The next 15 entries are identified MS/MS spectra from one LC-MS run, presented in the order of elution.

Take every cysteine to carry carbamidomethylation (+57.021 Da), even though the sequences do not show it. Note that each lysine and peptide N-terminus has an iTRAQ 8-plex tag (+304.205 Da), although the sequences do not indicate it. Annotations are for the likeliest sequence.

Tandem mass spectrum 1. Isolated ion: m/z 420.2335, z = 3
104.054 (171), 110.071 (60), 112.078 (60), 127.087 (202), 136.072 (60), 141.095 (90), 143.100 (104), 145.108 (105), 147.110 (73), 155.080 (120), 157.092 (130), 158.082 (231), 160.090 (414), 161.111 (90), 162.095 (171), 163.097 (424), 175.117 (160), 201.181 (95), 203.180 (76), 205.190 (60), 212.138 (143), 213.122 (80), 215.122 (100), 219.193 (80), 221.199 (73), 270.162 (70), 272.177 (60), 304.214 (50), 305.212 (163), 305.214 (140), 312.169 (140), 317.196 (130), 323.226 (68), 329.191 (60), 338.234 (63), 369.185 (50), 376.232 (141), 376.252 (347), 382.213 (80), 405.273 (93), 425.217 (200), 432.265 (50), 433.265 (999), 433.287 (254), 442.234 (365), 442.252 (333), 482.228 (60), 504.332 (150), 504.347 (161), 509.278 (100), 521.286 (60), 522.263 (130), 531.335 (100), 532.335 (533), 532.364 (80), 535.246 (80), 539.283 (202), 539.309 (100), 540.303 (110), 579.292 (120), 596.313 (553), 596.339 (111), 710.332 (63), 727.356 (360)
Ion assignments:
mz,ion
175.117,y1 +R
272.177,y2 +P
329.191,y3 +G
442.234,y4 +P[Oxidation]
539.283,y5 +P
596.313,y6 +G
727.356,y7 +M
376.252,b1 +A
433.265,b2 +G
532.335,b3 +V
312.169,y3-NH3
425.217,y4-NH3
522.263,y5-NH3
579.292,y6-NH3
710.332,y7-NH3
405.273,a2
504.347,a3
155.080,internal GP
104.054,Imm-M
305.212,tag ion
Top hit: AGVMGPP[Oxidation]GPR
Assignment confidence: 95%
Also possible: none

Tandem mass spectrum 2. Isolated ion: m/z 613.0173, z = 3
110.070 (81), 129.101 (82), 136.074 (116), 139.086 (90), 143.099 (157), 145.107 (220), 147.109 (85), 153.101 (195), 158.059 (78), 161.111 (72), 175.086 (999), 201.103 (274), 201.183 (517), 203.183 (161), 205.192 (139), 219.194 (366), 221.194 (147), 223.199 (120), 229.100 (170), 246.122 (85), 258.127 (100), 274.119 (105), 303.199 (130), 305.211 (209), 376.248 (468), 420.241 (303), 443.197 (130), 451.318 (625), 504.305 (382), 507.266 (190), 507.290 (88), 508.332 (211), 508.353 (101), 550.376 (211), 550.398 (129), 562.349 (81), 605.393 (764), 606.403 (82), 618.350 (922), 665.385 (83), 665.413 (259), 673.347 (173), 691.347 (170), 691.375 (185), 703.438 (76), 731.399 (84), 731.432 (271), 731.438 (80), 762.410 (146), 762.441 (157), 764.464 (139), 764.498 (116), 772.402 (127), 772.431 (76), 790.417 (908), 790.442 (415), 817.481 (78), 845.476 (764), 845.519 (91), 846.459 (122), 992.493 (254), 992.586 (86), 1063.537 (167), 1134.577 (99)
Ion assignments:
mz,ion
451.318,y1 +K
550.376,y2 +V
665.413,y3 +D
992.586,y6 +PMV
731.399,y10^2
376.248,b1 +A
504.305,b2 +Q
618.350,b3 +N
731.438,b4 +L
845.476,b5 +N
703.438,a4
817.481,a5
443.197,internal PMVD
305.211,tag ion
Top hit: AQNLNPMVDVK
Assignment confidence: 99%
Also possible: none

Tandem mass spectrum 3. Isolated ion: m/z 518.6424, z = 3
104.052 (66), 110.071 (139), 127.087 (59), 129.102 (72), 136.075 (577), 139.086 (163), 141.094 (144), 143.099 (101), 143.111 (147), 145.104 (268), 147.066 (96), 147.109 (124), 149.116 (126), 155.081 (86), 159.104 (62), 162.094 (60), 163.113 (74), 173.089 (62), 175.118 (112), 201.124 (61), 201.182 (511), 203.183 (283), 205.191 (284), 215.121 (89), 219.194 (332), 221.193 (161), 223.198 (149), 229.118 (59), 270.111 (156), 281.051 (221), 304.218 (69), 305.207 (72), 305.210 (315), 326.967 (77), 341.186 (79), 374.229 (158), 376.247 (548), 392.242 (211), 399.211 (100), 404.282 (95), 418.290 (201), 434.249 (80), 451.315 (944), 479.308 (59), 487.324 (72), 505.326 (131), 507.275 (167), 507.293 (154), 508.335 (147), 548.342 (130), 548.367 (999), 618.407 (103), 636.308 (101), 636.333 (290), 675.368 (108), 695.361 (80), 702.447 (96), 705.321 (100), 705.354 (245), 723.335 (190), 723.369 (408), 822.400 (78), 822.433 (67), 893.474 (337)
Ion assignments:
mz,ion
451.315,y1 +K
548.367,y2 +P
376.247,b1 +A
507.293,b2 +M
636.333,b3 +E
723.369,b4 +S
893.474,b6 +IG
705.354,b4-H2O
104.052,Imm-M
Top hit: AMESIGLPK
Assignment confidence: 99%
Also possible: none

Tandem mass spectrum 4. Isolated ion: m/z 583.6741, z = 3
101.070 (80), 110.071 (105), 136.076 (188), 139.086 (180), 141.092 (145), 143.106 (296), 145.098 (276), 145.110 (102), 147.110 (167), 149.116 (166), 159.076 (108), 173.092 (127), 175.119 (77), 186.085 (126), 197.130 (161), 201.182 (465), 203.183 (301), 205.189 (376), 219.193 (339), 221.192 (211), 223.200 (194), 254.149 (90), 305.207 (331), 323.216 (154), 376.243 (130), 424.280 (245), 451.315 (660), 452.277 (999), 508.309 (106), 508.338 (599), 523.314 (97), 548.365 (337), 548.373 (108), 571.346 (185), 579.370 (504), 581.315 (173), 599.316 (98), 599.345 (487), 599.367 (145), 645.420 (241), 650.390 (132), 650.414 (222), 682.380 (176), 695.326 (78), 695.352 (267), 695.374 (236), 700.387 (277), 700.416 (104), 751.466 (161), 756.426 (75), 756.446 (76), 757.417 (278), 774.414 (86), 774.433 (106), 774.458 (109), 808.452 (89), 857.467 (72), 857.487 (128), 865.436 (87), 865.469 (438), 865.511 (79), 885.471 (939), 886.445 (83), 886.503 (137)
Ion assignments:
mz,ion
451.315,y1 +K
508.338,y2 +G
579.370,y3 +A
650.414,y4 +A
751.466,y5 +T
452.277,b1 +F
599.345,b2 +F
700.387,b3 +T
757.417,b4 +G
885.471,b5 +Q
682.380,b3-H2O
424.280,a1
571.346,a2
159.076,internal TG
173.092,internal TA
186.085,internal GQ
101.070,Imm-Q
Top hit: FFTGQITAAGK
Assignment confidence: 99%
Also possible: none

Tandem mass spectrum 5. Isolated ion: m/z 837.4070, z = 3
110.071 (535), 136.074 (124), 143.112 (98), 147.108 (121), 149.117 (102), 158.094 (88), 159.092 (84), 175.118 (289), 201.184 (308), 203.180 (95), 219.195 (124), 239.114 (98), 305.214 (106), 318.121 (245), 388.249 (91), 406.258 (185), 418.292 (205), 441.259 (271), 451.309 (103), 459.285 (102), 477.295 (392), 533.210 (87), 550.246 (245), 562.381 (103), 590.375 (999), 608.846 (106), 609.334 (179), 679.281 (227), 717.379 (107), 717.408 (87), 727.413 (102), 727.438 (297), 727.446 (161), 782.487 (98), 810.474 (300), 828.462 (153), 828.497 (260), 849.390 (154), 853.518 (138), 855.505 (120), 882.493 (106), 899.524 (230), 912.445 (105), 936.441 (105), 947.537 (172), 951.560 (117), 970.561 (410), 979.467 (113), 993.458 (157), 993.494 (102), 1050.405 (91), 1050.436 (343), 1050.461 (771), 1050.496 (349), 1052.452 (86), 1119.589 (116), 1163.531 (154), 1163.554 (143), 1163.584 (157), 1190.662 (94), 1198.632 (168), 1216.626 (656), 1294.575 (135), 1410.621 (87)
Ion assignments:
mz,ion
175.118,y1 +R
550.246,y4 +SQC
679.281,y5 +E
849.390,y7 +GI
993.458,y9 +GS
1050.461,y10 +G
1163.554,y11 +L
1294.575,y12 +M
406.258,b1 +T
477.295,b2 +A
590.375,b3 +I
727.438,b4 +H
828.497,b5 +T
899.524,b6 +A
970.561,b7 +A
1216.626,b9 +MD
158.094,y1-NH3
318.121,y2-NH3
533.210,y4-NH3
459.285,b2-H2O
810.474,b5-H2O
441.259,b6-H2O^2
1198.632,b9-H2O
562.381,a3
239.114,internal HT
110.071,Imm-H
305.214,tag ion
Top hit: TAIHTAAMDMLGGSGIESQCR
Assignment confidence: 99%
Also possible: none

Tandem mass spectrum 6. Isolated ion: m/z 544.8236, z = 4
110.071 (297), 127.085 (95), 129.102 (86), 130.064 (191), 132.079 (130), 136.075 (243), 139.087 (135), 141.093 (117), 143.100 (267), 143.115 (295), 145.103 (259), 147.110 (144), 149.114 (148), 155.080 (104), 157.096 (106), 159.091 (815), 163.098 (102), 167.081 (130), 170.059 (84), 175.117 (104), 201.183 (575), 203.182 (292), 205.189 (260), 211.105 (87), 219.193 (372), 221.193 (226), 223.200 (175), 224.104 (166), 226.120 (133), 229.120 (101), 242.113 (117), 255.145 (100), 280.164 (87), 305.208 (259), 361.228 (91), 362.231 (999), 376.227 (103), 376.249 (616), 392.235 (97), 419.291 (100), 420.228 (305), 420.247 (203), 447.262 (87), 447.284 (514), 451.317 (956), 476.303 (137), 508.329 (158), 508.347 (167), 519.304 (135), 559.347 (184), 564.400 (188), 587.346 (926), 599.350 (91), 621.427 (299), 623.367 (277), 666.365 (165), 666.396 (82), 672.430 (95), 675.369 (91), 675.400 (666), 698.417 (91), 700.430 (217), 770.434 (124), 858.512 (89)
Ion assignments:
mz,ion
451.317,y1 +K
564.400,y2 +L
621.427,y3 +G
362.231,b1 +G
587.346,b3 +PQ
700.430,b4 +I
858.512,b6 +TG
559.347,a3
672.430,a4
224.104,internal GPS-H2O
242.113,internal GPS
Top hit: GPQITGPSLETGLGLK
Assignment confidence: 90%
Also possible: none

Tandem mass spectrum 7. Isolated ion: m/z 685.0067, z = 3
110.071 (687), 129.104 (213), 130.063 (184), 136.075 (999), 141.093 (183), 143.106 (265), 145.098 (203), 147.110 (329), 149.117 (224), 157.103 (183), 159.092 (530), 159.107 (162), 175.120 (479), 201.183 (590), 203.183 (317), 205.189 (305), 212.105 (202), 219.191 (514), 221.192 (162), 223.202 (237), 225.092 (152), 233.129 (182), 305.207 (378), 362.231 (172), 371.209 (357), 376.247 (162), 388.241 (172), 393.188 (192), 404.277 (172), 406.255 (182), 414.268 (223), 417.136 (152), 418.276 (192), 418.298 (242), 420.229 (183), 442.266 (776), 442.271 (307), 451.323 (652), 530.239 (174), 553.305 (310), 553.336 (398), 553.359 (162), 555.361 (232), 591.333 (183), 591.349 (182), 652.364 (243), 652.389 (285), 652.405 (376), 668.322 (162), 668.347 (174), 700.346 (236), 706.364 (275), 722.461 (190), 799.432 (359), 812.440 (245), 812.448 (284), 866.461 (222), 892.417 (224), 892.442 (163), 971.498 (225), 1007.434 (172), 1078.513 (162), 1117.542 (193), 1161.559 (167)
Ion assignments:
mz,ion
175.120,y1 +R
393.188,y3 +MS
591.333,y5 +VV
706.364,y6 +D
892.442,y7 +W
1078.513,y9 +AD
442.271,b1 +H
555.361,b2 +L
371.209,b4^2 +EG
812.448,b5 +A
110.071,Imm-H
136.075,Imm-Y
159.092,Imm-W
Top hit: HLEGAYADWDVVMSR
Assignment confidence: 99%
Also possible: none

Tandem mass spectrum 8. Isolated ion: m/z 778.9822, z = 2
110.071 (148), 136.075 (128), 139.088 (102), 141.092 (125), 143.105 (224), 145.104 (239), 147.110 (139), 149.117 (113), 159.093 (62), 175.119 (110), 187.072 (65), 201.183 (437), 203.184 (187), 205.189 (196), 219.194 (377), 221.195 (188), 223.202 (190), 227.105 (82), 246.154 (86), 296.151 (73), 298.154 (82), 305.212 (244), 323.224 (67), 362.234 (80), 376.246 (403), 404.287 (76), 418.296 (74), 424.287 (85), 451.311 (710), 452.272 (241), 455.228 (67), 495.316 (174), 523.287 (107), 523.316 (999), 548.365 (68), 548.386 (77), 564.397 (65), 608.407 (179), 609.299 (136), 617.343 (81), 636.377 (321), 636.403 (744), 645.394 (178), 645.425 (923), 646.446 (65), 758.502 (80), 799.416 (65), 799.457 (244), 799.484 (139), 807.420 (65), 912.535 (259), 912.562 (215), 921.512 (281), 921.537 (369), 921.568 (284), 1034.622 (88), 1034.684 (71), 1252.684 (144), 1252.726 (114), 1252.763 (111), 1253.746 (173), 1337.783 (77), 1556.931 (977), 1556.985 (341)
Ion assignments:
mz,ion
451.311,y1 +K
548.365,y2 +P
645.425,y3 +P
758.502,y4 +L
921.568,y5 +Y
452.272,b1 +F
523.316,b2 +A
636.403,b3 +I
799.457,b4 +Y
912.562,b5 +L
424.287,a1
495.316,a2
608.407,a3
136.075,Imm-Y
305.212,tag ion
Top hit: FAIYLPPK
Assignment confidence: 99%
Also possible: none

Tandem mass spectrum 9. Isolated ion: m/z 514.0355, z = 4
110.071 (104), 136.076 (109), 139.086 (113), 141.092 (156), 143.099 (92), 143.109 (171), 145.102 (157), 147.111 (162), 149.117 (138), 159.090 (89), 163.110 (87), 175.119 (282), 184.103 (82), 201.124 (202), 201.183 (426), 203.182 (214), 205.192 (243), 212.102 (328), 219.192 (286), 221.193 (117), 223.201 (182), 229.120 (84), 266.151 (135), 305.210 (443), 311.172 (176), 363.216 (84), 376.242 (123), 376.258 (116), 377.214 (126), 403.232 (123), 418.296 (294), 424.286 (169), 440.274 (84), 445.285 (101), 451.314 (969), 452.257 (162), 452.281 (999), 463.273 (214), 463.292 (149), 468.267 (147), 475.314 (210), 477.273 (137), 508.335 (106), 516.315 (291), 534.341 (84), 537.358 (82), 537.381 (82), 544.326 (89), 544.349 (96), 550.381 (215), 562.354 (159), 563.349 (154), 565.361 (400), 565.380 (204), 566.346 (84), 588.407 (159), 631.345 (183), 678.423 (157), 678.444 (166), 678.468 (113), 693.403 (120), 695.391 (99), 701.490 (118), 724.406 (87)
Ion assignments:
mz,ion
175.119,y1 +R
403.232,y3 +LD
516.315,y4 +L
631.345,y5 +D
377.214,b3^2 +RYE
477.273,b5^2 +VT
468.267,b5-H2O^2
136.076,Imm-Y
Top hit: RYEVTLENIDLLDR
Assignment confidence: 90%
Also possible: none

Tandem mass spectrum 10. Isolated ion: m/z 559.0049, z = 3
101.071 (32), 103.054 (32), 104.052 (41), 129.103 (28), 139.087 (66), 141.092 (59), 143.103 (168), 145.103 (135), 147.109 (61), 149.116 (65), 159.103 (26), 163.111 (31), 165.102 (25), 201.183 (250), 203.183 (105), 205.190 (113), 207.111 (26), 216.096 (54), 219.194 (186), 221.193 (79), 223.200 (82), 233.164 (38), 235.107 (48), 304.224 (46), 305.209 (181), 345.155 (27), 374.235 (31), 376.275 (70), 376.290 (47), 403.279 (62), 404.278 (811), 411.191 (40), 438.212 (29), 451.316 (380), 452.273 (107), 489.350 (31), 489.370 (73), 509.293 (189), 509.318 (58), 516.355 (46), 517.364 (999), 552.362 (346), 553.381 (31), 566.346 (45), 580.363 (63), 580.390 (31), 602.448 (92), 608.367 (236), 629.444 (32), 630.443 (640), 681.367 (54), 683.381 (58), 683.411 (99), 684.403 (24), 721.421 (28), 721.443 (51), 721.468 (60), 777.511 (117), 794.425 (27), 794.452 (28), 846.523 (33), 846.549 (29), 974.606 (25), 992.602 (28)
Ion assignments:
mz,ion
451.316,y1 +K
552.362,y2 +T
404.278,b1 +V
517.364,b2 +L
630.443,b3 +I
777.511,b4 +F
992.602,b6 +SQ
794.425,y4-NH3
846.523,b5-H2O
489.370,a2
602.448,a3
207.111,internal FS-CO
216.096,internal SQ
235.107,internal FS
101.071,Imm-Q
104.052,Imm-M
305.209,tag ion
Top hit: VLIFSQMTK
Assignment confidence: 99%
Also possible: none

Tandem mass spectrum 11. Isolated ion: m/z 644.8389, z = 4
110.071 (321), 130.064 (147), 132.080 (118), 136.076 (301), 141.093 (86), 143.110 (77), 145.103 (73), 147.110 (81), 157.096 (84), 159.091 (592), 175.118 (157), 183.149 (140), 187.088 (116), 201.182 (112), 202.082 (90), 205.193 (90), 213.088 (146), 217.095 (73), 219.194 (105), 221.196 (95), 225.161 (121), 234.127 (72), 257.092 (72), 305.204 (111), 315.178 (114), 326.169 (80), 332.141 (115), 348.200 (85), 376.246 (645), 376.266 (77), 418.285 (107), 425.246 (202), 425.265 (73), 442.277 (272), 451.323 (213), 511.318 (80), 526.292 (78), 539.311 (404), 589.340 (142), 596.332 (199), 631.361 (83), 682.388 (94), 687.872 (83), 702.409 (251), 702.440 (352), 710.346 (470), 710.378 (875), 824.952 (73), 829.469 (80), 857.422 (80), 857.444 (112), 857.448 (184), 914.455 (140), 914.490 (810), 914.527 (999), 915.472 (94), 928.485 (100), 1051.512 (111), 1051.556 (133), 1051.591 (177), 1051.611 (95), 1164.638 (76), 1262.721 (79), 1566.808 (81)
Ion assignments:
mz,ion
175.118,y1 +R
442.277,y4 +PGL
589.340,y5 +F
702.440,y6 +I
914.527,y8 +PD
1051.556,y9 +H
526.292,y9^2
1164.638,y10 +L
631.361,y11^2 +P
376.246,b1 +A
539.311,b2 +Y
596.332,b3 +G
710.378,b4 +N
857.444,b5 +F
928.485,b6 +A
425.246,y4-NH3
511.318,a2
202.082,internal SN
213.088,internal PD
326.169,internal PDI
348.200,internal PLH
110.071,Imm-H
136.076,Imm-Y
159.091,Imm-W
Top hit: AYGNFAWSNPLHPDIFPGLR
Assignment confidence: 99%
Also possible: none

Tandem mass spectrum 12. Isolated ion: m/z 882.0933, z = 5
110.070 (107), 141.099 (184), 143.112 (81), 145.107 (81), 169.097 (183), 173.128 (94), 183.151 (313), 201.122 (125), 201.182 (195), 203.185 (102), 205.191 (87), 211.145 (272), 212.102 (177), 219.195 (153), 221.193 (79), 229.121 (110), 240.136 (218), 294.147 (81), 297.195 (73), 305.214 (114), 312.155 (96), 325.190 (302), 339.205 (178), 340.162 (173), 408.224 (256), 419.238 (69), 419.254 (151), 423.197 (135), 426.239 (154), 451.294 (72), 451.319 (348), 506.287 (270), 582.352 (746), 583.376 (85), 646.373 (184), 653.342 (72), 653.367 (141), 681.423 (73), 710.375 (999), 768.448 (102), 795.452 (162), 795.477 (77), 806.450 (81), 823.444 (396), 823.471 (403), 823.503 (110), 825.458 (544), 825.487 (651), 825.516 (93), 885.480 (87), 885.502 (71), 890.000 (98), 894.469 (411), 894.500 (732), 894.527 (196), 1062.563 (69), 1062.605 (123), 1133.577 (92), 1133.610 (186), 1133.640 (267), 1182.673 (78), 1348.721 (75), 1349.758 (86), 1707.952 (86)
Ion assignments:
mz,ion
451.319,y1 +K
582.352,y2 +M
681.423,y3 +V
768.448,y4 +S
825.487,y5 +G
1349.758,y10
419.254,b1 +N
506.287,b2 +S
653.367,b3 +F
710.375,b4 +G
823.471,b5 +L
894.500,b6 +A
1062.605,b8 +PA
1133.640,b9 +A
1707.952,b14
890.000,b15^2 +A
806.450,b5-NH3
169.097,internal AP
173.128,internal LS-CO
183.151,internal PL-CO
201.122,internal LS
211.145,internal PL
212.102,internal PN
240.136,internal APA
325.190,internal PLN
339.205,internal PLQ
340.162,internal PNQ
419.238,internal HAPL
426.239,internal PLNT
646.373,internal PLQVHA
110.070,Imm-H
305.214,tag ion
Top hit: NSFGLAPAAPLQVHAPLSPNQTVEISLPLNTVGSVMK
Assignment confidence: 90%
Also possible: none

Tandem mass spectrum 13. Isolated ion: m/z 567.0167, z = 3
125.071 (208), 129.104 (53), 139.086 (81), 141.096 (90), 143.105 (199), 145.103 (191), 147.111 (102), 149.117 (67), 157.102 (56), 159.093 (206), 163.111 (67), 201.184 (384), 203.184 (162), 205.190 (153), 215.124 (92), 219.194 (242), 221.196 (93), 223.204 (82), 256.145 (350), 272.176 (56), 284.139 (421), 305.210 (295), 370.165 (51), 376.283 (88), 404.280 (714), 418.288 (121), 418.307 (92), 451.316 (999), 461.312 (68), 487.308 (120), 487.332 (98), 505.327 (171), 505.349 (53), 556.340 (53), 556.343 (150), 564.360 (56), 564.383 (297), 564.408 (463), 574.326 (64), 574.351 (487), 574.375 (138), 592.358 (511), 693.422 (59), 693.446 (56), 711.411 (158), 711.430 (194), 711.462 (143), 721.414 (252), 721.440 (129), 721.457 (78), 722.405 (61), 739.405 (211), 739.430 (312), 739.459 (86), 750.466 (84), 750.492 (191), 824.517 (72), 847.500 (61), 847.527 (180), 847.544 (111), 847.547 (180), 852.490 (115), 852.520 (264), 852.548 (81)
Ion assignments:
mz,ion
451.316,y1 +K
564.408,y2 +I
750.492,y3 +W
847.527,y4 +P
404.280,b1 +V
505.327,b2 +T
592.358,b3 +S
739.430,b4 +F
852.520,b5 +L
574.351,b3-H2O
721.414,b4-H2O
376.283,a1
564.360,a3
711.430,a4
824.517,a5
256.145,internal PW-CO
284.139,internal PW
159.093,Imm-W
305.210,tag ion
Top hit: VTSFLPWIK
Assignment confidence: 99%
Also possible: none

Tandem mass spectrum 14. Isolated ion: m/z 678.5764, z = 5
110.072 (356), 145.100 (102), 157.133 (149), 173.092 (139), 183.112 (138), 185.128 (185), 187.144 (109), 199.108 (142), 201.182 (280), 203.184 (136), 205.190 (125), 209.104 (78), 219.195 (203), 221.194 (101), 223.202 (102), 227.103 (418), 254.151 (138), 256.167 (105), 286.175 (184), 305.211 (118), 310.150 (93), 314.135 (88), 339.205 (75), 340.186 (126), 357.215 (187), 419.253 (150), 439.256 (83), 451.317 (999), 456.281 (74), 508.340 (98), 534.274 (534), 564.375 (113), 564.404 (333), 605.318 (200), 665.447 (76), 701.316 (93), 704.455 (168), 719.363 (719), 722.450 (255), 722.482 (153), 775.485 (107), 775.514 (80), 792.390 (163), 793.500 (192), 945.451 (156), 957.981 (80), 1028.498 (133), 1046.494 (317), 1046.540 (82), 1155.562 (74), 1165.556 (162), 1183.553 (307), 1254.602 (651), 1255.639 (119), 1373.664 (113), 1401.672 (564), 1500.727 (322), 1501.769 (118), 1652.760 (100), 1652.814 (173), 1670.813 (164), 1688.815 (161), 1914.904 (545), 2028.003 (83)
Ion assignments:
mz,ion
451.317,y1 +K
564.404,y2 +L
665.447,y3 +T
722.482,y4 +G
793.500,y5 +A
419.253,b1 +N
534.274,b2 +D
605.318,b3 +A
719.363,b4 +N
945.451,b6 +PE
1046.494,b7 +T
1183.553,b8 +H
1254.602,b9 +A
1401.672,b10 +F
1500.727,b11 +V
1688.815,b13 +TS
1914.904,b15 +PE
2028.003,b16 +I
704.455,y4-H2O
775.485,y5-H2O
1028.498,b7-H2O
1165.556,b8-H2O
792.390,b12-H2O^2
1670.813,b13-H2O
1155.562,a8
1373.664,a10
157.133,internal AL-CO
173.092,internal TA
185.128,internal AL
199.108,internal PE-CO
209.104,internal HA
227.103,internal PE
286.175,internal TAL
310.150,internal THA
314.135,internal SPE
340.186,internal PEI
439.256,internal PEIV
110.072,Imm-H
305.211,tag ion
Top hit: NDANPETHAFVTSPEIVTALAIAGTLK
Assignment confidence: 99%
Also possible: none

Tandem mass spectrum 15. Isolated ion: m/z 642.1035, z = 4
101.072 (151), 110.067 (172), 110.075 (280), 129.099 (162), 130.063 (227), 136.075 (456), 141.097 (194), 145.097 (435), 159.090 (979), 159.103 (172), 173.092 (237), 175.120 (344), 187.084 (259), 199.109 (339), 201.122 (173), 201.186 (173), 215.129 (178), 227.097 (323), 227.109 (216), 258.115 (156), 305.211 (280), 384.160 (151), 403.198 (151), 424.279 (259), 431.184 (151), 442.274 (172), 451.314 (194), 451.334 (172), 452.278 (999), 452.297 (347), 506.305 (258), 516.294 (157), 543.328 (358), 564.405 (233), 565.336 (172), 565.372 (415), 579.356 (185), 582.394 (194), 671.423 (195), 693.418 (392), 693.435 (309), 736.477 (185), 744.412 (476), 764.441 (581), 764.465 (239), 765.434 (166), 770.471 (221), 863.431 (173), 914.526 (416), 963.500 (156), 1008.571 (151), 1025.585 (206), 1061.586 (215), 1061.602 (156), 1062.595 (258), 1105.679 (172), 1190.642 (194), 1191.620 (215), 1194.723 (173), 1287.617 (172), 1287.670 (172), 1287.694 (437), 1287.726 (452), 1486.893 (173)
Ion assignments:
mz,ion
175.120,y1 +R
506.305,y4 +FIA
215.129,y5^3 +H
744.412,y6 +T
914.526,y8 +GI
1061.586,y9 +F
1190.642,y10 +E
1287.694,y11 +P
452.278,b1 +F
565.372,b2 +I
693.418,b3 +Q
764.465,b4 +A
424.279,a1
101.072,Imm-Q
159.090,Imm-W
1062.595,y9 iso1
Top hit: FIQAWQSLPEFGITHFIAR
Assignment confidence: 99%
Also possible: none

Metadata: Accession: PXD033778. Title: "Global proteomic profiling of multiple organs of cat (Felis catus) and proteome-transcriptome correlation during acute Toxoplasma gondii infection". Sample origin: Felis catus. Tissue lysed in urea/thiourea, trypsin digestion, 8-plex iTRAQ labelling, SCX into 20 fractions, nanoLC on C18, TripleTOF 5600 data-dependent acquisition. Conditions of this sample: time: 7 days post-infection. Digest: trypsin. Mass spectrometer used: TripleTOF 5600.